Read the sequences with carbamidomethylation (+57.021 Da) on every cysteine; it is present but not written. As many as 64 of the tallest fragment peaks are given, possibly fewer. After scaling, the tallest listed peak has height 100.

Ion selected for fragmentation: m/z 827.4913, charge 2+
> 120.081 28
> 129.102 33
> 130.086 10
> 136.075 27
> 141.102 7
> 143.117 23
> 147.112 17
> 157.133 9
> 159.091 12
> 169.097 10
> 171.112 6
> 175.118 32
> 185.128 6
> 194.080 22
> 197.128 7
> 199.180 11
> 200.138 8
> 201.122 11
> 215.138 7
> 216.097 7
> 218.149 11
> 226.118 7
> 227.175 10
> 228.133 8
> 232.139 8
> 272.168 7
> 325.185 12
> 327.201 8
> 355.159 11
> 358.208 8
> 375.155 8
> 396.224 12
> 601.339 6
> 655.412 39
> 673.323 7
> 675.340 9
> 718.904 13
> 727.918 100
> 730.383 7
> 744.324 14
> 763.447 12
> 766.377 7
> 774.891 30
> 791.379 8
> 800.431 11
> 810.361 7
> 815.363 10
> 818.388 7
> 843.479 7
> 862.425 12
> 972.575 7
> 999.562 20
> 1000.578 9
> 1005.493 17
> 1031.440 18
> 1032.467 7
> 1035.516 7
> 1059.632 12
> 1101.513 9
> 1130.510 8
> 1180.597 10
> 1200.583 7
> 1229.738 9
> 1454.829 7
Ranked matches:
- KAPGAGLSFAVPINLAK (0.99)
Molecular formula: C77H128N20O20; Monoisotopic mass: 1652.9614 Da; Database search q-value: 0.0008; Precursor neutral mass: 1652.968 Da
Explained peaks: 727.918: y(15)^2 | 655.412: y(6) | 129.102: y(1)-H2O | 120.081: F immonium | 999.562: b(11) | 147.112: y(1) | 718.904: b(15)^2 | 763.447: y(16)^2 | 325.185: int PIN | 396.224: int PGAGL | 1059.632: y(10) | 201.122: y(2)-NH3 | 218.149: y(2) | 130.086: y(1)-NH3 | 1229.738: y(12) | 200.138: b(2) | 972.575: y(9) | 226.118: int APG | 1454.829: y(15)

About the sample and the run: Sample conditions: organism: Synechococcus; treatment: cyanophage infection. Digestion was done with trypsin. The mass spectrometer used was Q Exactive, with HCD as the fragmentation method.